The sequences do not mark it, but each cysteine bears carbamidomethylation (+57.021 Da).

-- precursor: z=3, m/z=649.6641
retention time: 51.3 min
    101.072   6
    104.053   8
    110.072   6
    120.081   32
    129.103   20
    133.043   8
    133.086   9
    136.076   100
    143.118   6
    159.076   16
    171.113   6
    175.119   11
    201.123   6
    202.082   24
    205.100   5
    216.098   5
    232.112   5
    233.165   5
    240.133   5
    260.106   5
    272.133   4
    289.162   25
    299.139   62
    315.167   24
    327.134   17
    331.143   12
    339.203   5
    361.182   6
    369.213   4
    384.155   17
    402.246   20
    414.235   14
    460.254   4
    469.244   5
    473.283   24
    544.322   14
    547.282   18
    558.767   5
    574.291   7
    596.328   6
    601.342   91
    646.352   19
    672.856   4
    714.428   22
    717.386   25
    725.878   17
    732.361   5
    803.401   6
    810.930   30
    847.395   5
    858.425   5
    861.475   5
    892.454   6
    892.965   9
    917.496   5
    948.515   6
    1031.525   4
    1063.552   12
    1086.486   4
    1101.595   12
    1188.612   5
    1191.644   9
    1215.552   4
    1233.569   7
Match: YYGICVKDSFLGAALGGR (0.99)
Modifications: only the fixed ones | Monoisotopic mass: 1945.9720 Da | Error: -0.8 ppm | Matched intensity: 65% | Bonds covered: 16 of 17 | Protein: Prolyl hydroxylase EGLN2 (EGLN2, Q96KS0) | Residues: 188-205 | Organism: Homo sapiens | Measured neutral mass: 1945.970 Da
Annotation: 120.08 -> immonium F, 133.04 -> immonium C(cam), 136.08 -> immonium Y, 143.12 -> GI-CO internal, 171.11 -> GI internal, 175.12 -> y1, 232.11 -> CV-CO internal, 260.11 -> CV internal, 272.13 -> y3-NH3, 289.16 -> y3, 299.14 -> a2, 327.13 -> b2, 331.14 -> GIC internal, 384.16 -> b3, 402.25 -> y4, 473.28 -> y5, 544.32 -> y6, 596.33 -> y12++, 601.34 -> y7, 714.43 -> y8, 725.88 -> y14++, 810.93 -> y16++, 858.43 -> b16++, 892.45 -> y17++, 948.52 -> y10, 1063.55 -> y11, 1086.49 -> b9, 1191.64 -> y12, 1215.55 -> b10-H2O, 1233.57 -> b10

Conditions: The sample under study is from Homo sapiens. Recorded for this sample: strain: HEK293T; medium: DMEM with 10% fetal calf serum and 2 mM glutamine; method: Q Exactive, HCD, label-free. Digestion protease: trypsin. Which fragmentation method? HCD.